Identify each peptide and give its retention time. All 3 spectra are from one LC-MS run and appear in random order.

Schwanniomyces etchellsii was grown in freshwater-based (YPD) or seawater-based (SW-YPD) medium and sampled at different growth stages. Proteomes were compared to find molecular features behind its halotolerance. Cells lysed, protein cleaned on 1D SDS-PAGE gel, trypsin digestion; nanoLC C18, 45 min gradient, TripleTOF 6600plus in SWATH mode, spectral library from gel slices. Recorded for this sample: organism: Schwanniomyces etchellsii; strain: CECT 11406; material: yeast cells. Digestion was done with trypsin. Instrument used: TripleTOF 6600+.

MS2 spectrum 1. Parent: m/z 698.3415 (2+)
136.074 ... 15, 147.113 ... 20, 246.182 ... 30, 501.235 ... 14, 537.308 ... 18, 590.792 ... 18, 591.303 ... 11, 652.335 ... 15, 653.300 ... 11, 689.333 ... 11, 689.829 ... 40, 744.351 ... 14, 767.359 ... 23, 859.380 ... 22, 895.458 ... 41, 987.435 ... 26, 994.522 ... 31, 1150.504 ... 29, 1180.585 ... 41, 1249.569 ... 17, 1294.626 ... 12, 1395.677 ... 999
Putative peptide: TNGEVKDDGAYVK
Probability: 0.99
Peaks accounted for: 136.07 [imm(Y)], 147.11 [y1+], 246.18 [y2+], 501.24 [b5+], 537.31 [y5+], 590.79 [y11++], 652.34 [y6+], 689.33 [parent-H2O++], 689.83 [parent-NH3++], 744.35 [b7+], 767.36 [y7+], 859.38 [b8+], 895.46 [y8+], 987.44 [b10+], 994.52 [y9+], 1150.50 [b11+], 1180.59 [y11+], 1249.57 [b12+], 1294.63 [y12+], 1395.68 [parent+]
Recorded at 6.5 min

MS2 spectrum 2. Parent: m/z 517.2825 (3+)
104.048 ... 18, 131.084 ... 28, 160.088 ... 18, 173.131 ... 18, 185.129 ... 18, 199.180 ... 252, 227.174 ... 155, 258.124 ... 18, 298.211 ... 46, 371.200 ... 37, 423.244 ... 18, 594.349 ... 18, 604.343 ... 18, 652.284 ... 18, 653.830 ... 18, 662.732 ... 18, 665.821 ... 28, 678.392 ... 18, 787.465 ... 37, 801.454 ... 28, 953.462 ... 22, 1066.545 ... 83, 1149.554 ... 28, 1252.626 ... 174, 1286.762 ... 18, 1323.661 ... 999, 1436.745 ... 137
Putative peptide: ILAWLC(+57.02)DRFTVR
Probability: 0.99
Peaks accounted for: 185.13 [internal LA], 199.18 [a2+], 227.17 [b2+], 258.12 [internal AW], 298.21 [b3+], 953.46 [y7+], 1066.55 [y8+], 1252.63 [y9+], 1323.66 [y10+], 1436.75 [y11+]
Recorded at 28.9 min

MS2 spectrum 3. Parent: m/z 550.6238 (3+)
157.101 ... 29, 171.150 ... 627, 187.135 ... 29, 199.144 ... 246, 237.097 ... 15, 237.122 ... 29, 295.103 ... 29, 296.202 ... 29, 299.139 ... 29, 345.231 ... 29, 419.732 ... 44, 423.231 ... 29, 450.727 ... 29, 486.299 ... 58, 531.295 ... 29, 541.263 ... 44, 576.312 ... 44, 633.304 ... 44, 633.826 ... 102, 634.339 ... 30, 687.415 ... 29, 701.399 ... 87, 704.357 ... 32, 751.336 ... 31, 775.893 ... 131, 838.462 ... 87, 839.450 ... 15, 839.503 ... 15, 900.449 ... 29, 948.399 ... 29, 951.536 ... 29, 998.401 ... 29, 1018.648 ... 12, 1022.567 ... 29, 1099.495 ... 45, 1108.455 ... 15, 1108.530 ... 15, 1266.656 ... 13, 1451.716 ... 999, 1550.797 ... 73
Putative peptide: VVGQDEAIHAVADAVR
Probability: 0.99
Peaks accounted for: 171.15 [a2+], 199.14 [b2+], 345.23 [y3+], 419.73 [y8++], 531.30 [y5+], 576.31 [y11++], 633.83 [y12++], 701.40 [y7+], 775.89 [y15++], 838.46 [y8+], 951.54 [y9+], 1022.57 [y10+], 1266.66 [y12+], 1451.72 [y14+], 1550.80 [y15+]
Recorded at 20.9 min